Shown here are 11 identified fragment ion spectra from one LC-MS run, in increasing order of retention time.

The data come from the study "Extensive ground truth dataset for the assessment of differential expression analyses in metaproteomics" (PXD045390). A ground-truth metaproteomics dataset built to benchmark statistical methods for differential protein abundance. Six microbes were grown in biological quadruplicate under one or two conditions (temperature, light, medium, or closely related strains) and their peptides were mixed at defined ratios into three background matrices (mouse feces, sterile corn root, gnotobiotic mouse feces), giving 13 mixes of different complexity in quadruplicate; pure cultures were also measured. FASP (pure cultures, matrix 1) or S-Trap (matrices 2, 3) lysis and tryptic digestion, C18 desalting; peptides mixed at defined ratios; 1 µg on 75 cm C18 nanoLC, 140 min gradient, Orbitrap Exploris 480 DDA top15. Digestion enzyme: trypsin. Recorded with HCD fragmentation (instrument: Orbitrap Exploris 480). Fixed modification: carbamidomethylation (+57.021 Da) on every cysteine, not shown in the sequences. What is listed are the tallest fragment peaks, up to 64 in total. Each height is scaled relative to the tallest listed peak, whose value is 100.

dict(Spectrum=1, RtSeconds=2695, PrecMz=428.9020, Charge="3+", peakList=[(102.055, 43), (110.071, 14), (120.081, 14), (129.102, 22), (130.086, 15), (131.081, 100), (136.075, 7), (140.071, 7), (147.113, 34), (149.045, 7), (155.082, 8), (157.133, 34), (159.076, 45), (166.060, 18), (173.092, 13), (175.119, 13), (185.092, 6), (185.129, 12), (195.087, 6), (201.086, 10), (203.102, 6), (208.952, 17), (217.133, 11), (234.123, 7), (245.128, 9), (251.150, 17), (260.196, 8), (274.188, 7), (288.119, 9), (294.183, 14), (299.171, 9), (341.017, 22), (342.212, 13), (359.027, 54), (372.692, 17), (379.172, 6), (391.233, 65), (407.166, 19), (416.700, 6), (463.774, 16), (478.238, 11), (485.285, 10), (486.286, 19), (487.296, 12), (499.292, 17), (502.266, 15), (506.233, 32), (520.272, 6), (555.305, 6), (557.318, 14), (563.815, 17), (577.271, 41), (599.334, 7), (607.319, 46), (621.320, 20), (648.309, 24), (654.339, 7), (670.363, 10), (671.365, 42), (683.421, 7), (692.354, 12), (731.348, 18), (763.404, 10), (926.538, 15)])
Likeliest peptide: SAEAPGRLENLK
Match probability: 99%
Alternative assignments: none close
Theoretical neutral mass: 1283.6834 Da
Intensity explained: 30%
Bond coverage: 6 of 11
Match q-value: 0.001
Annotation: y1 +K = 147.113, y2 +L = 260.196, y8 = 926.538, y8++ = 463.774, y9++ +A = 499.292, y10++ +E = 563.815, y11++ +A = 599.334, b2 +SA = 159.076, b3 +E = 288.119, y1-H2O = 129.102, y1-NH3 = 130.086, y10-NH3++ = 555.305, a2 = 131.081, immonium E = 102.055

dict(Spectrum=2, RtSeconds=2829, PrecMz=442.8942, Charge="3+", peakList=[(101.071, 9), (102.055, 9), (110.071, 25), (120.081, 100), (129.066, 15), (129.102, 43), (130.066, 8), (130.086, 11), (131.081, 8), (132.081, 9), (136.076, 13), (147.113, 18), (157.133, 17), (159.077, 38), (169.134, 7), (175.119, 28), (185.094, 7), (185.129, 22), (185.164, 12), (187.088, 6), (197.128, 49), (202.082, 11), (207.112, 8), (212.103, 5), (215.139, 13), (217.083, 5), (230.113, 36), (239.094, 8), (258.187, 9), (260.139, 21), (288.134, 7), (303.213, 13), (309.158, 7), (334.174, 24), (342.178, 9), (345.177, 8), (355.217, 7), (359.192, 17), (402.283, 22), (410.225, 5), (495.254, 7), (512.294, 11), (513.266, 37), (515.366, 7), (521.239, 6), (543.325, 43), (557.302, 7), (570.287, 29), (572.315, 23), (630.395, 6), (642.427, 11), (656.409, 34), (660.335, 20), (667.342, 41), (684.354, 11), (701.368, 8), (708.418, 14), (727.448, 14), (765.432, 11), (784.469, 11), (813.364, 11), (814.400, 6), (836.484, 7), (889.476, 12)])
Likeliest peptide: KTDPAFPPNPDK
Match probability: 99%
Alternative assignments: none close
Theoretical neutral mass: 1325.6616 Da
Intensity explained: 34%
Bond coverage: 6 of 11
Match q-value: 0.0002
Annotation: y1 +K = 147.113, y3 +PD = 359.192, y5 +PN = 570.287, y6 +P = 667.342, y6++ = 334.174, b3 +KTD = 345.177, b5 +PA = 513.266, b6 +F = 660.335, y1-H2O = 129.102, y1-NH3 = 130.086, b5-H2O = 495.254, internal-PPN = 309.158, internal-FPP = 342.178, immonium F = 120.081

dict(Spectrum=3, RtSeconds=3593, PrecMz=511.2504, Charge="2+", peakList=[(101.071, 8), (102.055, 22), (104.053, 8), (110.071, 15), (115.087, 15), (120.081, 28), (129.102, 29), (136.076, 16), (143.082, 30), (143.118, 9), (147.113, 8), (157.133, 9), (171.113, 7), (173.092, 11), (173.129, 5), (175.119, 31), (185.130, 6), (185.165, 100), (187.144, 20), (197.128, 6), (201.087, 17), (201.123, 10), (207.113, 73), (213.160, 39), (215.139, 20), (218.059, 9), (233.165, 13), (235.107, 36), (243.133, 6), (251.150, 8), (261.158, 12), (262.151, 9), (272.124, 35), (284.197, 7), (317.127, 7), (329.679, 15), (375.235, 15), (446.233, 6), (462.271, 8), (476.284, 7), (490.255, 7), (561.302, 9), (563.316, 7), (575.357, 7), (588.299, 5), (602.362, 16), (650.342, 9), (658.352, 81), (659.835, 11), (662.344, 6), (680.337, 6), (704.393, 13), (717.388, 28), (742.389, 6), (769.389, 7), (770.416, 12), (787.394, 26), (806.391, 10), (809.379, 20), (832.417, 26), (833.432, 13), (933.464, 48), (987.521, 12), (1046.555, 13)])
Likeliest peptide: SFEPADISR
Match probability: 99%
Alternative assignments: none close
Theoretical neutral mass: 1020.4876 Da
Intensity explained: 31%
Bond coverage: 6 of 8
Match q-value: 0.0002
Annotation: y1 +R = 175.119, y2 +S = 262.151, y3 +I = 375.235, y5 +AD = 561.302, y6 +P = 658.352, y6++ = 329.679, y7 +E = 787.394, b2 +SF = 235.107, y7-H2O = 769.389, a2 = 207.113, immonium E = 102.055, immonium F = 120.081

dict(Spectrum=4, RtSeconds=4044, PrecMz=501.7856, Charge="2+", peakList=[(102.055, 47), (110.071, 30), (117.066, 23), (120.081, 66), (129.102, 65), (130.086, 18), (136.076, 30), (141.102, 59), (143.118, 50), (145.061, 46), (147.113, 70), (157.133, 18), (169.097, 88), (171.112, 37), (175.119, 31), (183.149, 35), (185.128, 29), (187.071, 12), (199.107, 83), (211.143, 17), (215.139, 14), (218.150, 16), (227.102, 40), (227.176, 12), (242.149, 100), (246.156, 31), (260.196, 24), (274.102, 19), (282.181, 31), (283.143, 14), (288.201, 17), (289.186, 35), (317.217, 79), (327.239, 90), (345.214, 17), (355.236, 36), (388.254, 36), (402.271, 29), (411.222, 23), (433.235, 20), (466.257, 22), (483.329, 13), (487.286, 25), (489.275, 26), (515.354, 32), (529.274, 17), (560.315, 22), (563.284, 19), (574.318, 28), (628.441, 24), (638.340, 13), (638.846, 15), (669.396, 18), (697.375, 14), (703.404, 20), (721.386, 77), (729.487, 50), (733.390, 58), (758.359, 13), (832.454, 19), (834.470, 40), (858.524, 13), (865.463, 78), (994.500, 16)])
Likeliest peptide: APIFSPSVGK
Match probability: 99%
Alternative assignments: none close
Theoretical neutral mass: 1001.5546 Da
Intensity explained: 26%
Bond coverage: 5 of 9
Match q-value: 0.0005
Annotation: y1 +K = 147.113, y5 = 487.286, y6 +S = 574.318, y7 +F = 721.386, y8 +I = 834.470, b2 +AP = 169.097, b3 +I = 282.181, y1-H2O = 129.102, y1-NH3 = 130.086, a2 = 141.102, immonium F = 120.081
Likely interfering peptide: SGETLLIAAK, 2+, precursor 501.79. Ions: b2 = 145.061, y2 = 218.150, b3 = 274.102, y3 = 289.186, y4 = 402.271, y5 = 515.354, y6 = 628.441, y7 = 729.487, y8 = 858.524

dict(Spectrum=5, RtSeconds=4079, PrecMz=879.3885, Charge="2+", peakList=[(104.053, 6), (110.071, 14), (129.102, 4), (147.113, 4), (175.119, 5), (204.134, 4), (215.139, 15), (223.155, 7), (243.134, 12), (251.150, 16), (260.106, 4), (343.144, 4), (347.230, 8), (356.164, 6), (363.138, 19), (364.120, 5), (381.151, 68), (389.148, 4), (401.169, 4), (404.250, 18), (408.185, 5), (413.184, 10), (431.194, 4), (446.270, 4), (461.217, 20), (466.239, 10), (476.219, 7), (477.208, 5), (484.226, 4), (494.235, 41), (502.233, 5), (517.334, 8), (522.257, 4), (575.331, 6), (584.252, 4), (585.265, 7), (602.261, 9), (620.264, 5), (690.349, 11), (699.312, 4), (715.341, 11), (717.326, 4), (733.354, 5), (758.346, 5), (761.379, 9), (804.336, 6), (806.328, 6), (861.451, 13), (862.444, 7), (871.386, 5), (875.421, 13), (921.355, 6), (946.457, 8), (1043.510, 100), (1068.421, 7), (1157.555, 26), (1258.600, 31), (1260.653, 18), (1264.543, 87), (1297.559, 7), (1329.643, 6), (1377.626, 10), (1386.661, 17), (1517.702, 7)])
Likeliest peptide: NEHLPVFDCANPCGK
Match probability: 99%
Alternative assignments: none close
Theoretical neutral mass: 1756.7661 Da
Intensity explained: 42%
Bond coverage: 9 of 14
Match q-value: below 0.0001
Annotation: y1 +K = 147.113, y2 +G = 204.134, y4 +PC = 461.217, y7 +CAN = 806.328, y8 +D = 921.355, y9 +F = 1068.421, y10++ +V = 584.252, y11 +P = 1264.543, y12 +L = 1377.626, b3 +NEH = 381.151, b4 +L = 494.235, b11 = 1297.559, y1-H2O = 129.102, b3-H2O = 363.138, b3-NH3 = 364.120, b4-NH3 = 477.208, a4 = 466.239, internal-HL-CO = 223.155, internal-HL = 251.150, immonium H = 110.071

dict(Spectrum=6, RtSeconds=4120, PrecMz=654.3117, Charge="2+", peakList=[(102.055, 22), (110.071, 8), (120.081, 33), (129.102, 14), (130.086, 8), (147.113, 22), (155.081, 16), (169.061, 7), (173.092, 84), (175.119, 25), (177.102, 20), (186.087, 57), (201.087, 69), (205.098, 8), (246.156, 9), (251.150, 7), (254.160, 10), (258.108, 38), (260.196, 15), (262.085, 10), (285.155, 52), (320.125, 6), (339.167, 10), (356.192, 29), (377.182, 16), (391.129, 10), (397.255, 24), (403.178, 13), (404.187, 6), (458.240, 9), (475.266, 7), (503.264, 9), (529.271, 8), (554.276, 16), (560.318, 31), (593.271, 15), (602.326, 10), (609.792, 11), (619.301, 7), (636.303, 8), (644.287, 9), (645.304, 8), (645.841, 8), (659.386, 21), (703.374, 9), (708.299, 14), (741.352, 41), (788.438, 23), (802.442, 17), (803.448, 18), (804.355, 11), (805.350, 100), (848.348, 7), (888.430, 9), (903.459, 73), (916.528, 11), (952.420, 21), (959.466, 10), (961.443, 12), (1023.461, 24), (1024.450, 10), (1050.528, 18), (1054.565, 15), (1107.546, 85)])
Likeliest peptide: AEGFDEVYHLK
Match probability: 90%
Alternative assignments: none close
Theoretical neutral mass: 1306.6194 Da
Intensity explained: 47%
Bond coverage: 8 of 10
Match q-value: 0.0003
Annotation: y1 +K = 147.113, y2 +L = 260.196, y3 +H = 397.255, y4 +Y = 560.318, y5 +V = 659.386, y7 +DE = 903.459, y8 +F = 1050.528, y9 +G = 1107.546, y9++ = 554.276, b2 +AE = 201.087, b3 +G = 258.108, y1-H2O = 129.102, y1-NH3 = 130.086, y10-H2O++ = 609.792, a2 = 173.092, parent-H2O++ = 645.304, internal-GF-CO = 177.102, internal-GF = 205.098, internal-HL = 251.150, internal-GFD = 320.125, immonium E = 102.055, immonium H = 110.071, immonium F = 120.081
Likely interfering peptide: M(+15.99)NEIVTQIADR, 2+, precursor 653.33. Ions: y1 = 175.119, b2 = 262.085, b3 = 391.129, y5 = 602.326, y6 = 703.374, y7 = 802.442

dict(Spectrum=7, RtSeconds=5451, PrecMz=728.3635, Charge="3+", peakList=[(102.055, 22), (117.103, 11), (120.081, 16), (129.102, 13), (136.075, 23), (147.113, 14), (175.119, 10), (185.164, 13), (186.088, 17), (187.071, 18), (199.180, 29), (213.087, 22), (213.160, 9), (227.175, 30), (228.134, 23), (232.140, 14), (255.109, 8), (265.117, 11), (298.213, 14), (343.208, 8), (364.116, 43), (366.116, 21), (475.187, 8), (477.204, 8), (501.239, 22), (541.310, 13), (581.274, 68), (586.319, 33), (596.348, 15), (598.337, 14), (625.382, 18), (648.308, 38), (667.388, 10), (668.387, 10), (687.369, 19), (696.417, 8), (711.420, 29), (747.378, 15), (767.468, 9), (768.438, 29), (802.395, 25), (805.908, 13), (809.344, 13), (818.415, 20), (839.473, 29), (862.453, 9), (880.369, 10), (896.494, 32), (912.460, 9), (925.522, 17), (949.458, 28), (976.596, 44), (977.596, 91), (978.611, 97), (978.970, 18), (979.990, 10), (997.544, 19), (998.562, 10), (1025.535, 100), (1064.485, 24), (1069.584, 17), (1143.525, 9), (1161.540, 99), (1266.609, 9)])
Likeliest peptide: VQGETIDHLSEGVAVFGPDGR
Match probability: 90%
Alternative assignments: none close
Theoretical neutral mass: 2182.0655 Da
Intensity explained: 12%
Bond coverage: 7 of 20
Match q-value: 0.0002
Annotation: y1 +R = 175.119, y2 +G = 232.140, y5 +GPD = 501.239, y6 +F = 648.308, y7 +V = 747.378, y8 +A = 818.415, b2 +VQ = 228.134, immonium E = 102.055, immonium F = 120.081
Likely interfering peptide: GRDVIGLGAGEPDFDTPDNIK, 3+, precursor 729.36. Ions: y1 = 147.113, b5 = 541.310, y5 = 586.319, y6 = 687.369, b8 = 768.438, y7 = 802.395, b9 = 839.473, b10 = 896.494, y8 = 949.458, b11 = 1025.535, y9 = 1064.485, y10 = 1161.540

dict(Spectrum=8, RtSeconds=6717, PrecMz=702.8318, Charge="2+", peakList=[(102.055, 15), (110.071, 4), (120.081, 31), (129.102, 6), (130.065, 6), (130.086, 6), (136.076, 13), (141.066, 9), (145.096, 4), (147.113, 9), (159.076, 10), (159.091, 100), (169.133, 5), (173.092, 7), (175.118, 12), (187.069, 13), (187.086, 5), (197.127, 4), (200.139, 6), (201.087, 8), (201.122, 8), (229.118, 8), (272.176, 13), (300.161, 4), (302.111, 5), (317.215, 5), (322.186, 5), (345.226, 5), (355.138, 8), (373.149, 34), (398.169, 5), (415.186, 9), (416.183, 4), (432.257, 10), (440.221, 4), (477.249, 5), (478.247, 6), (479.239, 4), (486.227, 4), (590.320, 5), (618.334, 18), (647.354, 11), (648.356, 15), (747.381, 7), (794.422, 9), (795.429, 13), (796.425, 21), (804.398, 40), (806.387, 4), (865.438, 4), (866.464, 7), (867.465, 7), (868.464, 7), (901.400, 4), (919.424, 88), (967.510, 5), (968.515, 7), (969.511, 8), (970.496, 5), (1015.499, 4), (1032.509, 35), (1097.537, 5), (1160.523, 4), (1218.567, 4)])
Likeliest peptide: ADWLDGEWSGLR
Match probability: 99%
Alternative assignments: none close
Theoretical neutral mass: 1403.6470 Da
Intensity explained: 56%
Bond coverage: 9 of 11
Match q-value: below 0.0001
Annotation: y1 +R = 175.118, y3 +GL = 345.226, y4 +S = 432.257, y5 +W = 618.334, y6 +E = 747.381, y7 +G = 804.398, y8 +D = 919.424, y9 +L = 1032.509, b2 +AD = 187.069, b3 +W = 373.149, b4 +L = 486.227, y8-H2O = 901.400, b3-H2O = 355.138, a2 = 159.076, internal-LD-CO = 201.122, internal-LD = 229.118, internal-DW = 302.111, immonium E = 102.055, immonium W = 159.091
Likely interfering peptide: ADIDYGTAEAETAFGICGIK, 3+, precursor 701.33. Ions: y1 = 147.113, y3 = 317.215, y4 = 477.249, y6 = 647.354, y7 = 794.422

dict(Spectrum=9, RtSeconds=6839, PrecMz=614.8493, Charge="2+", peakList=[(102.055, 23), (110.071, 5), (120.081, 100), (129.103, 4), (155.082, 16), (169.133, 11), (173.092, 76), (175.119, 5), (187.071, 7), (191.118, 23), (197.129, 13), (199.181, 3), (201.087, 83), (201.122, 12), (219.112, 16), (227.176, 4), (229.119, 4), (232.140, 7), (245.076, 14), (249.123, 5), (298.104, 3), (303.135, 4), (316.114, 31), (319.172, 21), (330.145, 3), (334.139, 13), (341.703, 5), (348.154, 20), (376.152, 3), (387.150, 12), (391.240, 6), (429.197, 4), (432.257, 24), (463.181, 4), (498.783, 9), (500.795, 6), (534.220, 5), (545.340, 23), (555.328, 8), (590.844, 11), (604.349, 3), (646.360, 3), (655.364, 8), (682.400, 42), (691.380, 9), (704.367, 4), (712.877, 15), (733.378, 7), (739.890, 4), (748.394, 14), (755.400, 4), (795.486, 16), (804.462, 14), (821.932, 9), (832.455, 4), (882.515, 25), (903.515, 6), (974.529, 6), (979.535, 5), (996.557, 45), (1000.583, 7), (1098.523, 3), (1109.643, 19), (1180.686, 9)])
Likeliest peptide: DLPVLSAAAPFK
Match probability: 99%
Alternative assignments: none close
Theoretical neutral mass: 1227.6863 Da
Intensity explained: 17%
Bond coverage: 4 of 11
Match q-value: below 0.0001
Annotation: y6 = 604.349, y7 +S = 691.380, y8 +L = 804.462, y10 +PV = 1000.583, y10++ = 500.795, b2 +DL = 229.119, y1-H2O = 129.103, a2 = 201.122, immonium F = 120.081
Likely interfering peptide: AEFADEALNSLHLLSGR, 3+, precursor 614.98. Ions: y1 = 175.119, b2 = 201.087, y2 = 232.140, y3 = 319.172, b3 = 348.154, y4 = 432.257, b5 = 534.220, y5 = 545.340, y6 = 682.400, y7 = 795.486, y8 = 882.515, y9 = 996.557, y10 = 1109.643, y11 = 1180.686

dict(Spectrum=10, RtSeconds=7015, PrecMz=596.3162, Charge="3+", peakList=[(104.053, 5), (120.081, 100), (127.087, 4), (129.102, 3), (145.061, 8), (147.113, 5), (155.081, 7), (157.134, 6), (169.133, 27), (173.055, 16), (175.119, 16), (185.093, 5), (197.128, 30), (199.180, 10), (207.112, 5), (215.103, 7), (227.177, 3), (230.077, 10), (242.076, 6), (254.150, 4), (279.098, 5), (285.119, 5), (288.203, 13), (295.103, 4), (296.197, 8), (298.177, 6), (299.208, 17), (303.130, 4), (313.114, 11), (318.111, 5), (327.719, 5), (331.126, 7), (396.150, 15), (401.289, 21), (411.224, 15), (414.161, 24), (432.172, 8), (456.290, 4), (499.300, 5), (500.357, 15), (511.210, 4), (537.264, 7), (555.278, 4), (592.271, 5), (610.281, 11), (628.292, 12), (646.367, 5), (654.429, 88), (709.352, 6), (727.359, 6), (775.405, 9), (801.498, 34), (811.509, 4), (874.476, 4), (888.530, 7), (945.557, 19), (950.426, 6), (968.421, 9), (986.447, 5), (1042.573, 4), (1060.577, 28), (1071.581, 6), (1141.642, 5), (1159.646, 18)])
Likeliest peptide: DGGTTPVVDGSFGPVILR
Match probability: 99%
Alternative assignments: none close
Theoretical neutral mass: 1785.9261 Da
Intensity explained: 84%
Bond coverage: 15 of 17
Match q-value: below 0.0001
Annotation: y1 +R = 175.119, y2 +L = 288.203, y3 +I = 401.289, y4 +V = 500.357, y5++ +P = 299.208, y6 +G = 654.429, y6++ = 327.719, y7 +F = 801.498, y8 +S = 888.530, y9 +G = 945.557, y10 +D = 1060.577, y11 +V = 1159.646, b2 +DG = 173.055, b3 +G = 230.077, b4 +T = 331.126, b5 +T = 432.172, b7 +PV = 628.292, b8 +V = 727.359, b11 +DGS = 986.447, y10-H2O = 1042.573, y11-H2O = 1141.642, b4-H2O = 313.114, b5-H2O = 414.161, b6-H2O = 511.210, b7-H2O = 610.281, b8-H2O = 709.352, b11-H2O = 968.421, a2 = 145.061, a4 = 303.130, internal-GP-CO = 127.087, internal-GP = 155.081, internal-PV-CO = 169.133, internal-PV = 197.128, internal-IL-CO = 199.180, internal-VD = 215.103, internal-IL = 227.177, internal-GPV = 254.150, internal-PVV = 296.197, internal-TPV = 298.177, internal-PVVD = 411.224, internal-PVVDGS = 555.278, immonium F = 120.081

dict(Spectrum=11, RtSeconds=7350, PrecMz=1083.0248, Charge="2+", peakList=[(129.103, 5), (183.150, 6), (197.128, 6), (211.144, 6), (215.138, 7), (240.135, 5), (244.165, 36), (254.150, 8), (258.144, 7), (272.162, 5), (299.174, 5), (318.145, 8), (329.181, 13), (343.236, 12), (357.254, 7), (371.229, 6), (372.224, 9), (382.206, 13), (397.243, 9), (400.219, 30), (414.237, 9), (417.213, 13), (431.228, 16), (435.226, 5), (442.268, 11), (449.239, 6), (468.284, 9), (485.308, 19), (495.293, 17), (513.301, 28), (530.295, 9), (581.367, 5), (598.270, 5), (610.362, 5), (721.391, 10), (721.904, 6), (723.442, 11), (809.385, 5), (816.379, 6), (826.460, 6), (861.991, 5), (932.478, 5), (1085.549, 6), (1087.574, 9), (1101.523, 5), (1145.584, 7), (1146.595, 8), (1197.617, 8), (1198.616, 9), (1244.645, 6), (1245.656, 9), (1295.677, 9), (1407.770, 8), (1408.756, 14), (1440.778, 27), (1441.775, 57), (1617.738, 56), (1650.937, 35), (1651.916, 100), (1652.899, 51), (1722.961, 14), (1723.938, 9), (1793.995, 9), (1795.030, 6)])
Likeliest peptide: ISFTVPTGNFGDIFAGYCAK
Match probability: 90%
Alternative assignments: none close
Theoretical neutral mass: 2164.0299 Da
Intensity explained: 13%
Bond coverage: 5 of 19
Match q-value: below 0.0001
Annotation: y5 = 598.270, y7 +FA = 816.379, y10 +GDI = 1101.523, y15 = 1617.738, y15++ = 809.385, b4 = 449.239, y1-H2O = 129.103, b4-H2O = 431.228, b5-H2O = 530.295
Likely interfering peptide: LTGVAAPLPVVNVDTDMIIPK, 2+, precursor 1082.11. Ions: y2 = 244.165, b3 = 272.162, y3 = 357.254, b5 = 442.268, b7 = 610.362, b8 = 723.442, y8 = 932.478, y15 = 1650.937